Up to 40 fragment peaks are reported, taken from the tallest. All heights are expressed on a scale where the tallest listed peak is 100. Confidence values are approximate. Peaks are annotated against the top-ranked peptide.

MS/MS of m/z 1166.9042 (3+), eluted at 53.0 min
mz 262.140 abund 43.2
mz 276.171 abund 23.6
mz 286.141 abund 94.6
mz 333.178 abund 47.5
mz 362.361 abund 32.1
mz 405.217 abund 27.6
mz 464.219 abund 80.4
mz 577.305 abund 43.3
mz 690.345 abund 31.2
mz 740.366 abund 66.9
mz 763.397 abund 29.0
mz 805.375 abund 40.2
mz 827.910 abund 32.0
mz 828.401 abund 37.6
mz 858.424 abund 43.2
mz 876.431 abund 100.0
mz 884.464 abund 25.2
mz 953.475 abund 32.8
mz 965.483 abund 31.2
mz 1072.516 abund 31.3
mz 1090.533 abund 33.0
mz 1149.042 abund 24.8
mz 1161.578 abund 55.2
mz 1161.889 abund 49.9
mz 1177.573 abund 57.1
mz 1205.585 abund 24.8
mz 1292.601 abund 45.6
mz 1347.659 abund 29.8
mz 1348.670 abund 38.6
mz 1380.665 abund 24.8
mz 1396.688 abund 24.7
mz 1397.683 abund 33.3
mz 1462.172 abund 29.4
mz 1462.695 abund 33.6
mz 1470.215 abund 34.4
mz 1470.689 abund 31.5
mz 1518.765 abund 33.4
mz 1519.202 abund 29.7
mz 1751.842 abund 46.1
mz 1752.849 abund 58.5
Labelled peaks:
mz,ion
262.140,y2
276.171,int. FK
286.141,b3
333.178,y3
405.217,int. FKE
464.219,y4
577.305,y5
690.345,b6
740.366,y6
805.375,b7
953.475,y8
965.483,b17++
1090.533,y9
1149.042,y19++
1177.573,y10
1205.585,y20++
1292.601,y11
1347.659,y23++
1396.688,b13
1397.683,b13 isotope
Match: GIDFKEDGNILGHKLEYNYN[Deamidated]SHNVYIMADK, good
Modified residues: deamidation on N20
Chemical formula: C156H232N40O50S
Precursor error: +9.9 ppm
Matched intensity: 51%
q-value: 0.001
Source protein: Green fluorescent protein (GFP, P42212)
Precursor neutral mass: 3497.691 Da

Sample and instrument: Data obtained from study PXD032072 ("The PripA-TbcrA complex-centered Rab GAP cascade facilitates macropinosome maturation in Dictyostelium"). The sample was prepared from Dictyostelium discoideum. Protein cleavage by trypsin. Run on Q Exactive, fragmented with HCD.